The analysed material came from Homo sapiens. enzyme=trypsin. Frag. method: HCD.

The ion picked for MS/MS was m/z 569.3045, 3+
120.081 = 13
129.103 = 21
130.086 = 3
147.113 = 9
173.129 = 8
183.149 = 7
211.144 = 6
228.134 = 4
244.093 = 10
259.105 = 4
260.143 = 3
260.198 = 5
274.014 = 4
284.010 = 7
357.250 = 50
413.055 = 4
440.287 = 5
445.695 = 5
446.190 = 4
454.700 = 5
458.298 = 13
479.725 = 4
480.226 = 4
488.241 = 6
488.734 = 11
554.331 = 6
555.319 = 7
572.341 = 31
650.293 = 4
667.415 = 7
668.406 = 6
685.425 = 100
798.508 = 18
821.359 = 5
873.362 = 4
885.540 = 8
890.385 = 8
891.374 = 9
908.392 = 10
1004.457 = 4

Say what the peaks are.
| m/z | ion |
|---|---|
| 120.08 | F immonium |
| 129.10 | y1-H2O |
| 130.09 | y1-NH3 |
| 147.11 | y1 |
| 183.15 | int(PL-CO) |
| 211.14 | int(PL) |
| 228.13 | int(IN) |
| 244.09 | int(DQ) |
| 259.11 | int(GNS) |
| 260.14 | b2 |
| 260.20 | y2 |
| 357.25 | y3 |
| 440.29 | y4-H2O |
| 445.70 | b8-H2O++ |
| 446.19 | b8-NH3++ |
| 454.70 | b8++ |
| 458.30 | y4 |
| 554.33 | y5-H2O |
| 555.32 | y5-NH3 |
| 572.34 | y5 |
| 650.29 | b5 |
| 667.42 | y6-H2O |
| 685.43 | y6 |
| 798.51 | y7 |
| 821.36 | b7 |
| 885.54 | y8 |
| 890.39 | b8-H2O |
| 891.37 | b8-NH3 |
| 908.39 | b8 |
| 1004.46 | b9-NH3 |

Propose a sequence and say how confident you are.
MKDQFGNSIINTPLK (secure, 99%)